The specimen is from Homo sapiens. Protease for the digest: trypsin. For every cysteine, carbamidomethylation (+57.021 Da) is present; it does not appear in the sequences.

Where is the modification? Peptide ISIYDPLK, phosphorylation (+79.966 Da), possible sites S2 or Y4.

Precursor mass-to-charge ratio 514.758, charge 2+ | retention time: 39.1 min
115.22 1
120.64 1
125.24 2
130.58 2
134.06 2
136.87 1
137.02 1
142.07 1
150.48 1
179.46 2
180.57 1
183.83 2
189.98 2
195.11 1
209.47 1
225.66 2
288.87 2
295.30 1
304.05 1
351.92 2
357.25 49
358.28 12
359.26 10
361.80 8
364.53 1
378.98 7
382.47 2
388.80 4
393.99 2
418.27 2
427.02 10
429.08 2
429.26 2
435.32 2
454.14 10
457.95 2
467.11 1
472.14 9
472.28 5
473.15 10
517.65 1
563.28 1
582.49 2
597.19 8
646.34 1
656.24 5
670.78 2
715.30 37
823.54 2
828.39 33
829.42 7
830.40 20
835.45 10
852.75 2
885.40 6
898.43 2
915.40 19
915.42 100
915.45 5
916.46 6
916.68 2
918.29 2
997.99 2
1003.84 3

The site that agrees with y5 at 715.30 and y6 at 828.39 is Y4 and not S2. The peptide is ISIY(ph)DPLK; the site is Y4.

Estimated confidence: confident
Peak labels: 357.25 is y3, 472.28 is y4, 715.30 is y5, 828.39 is y6, 915.42 is y7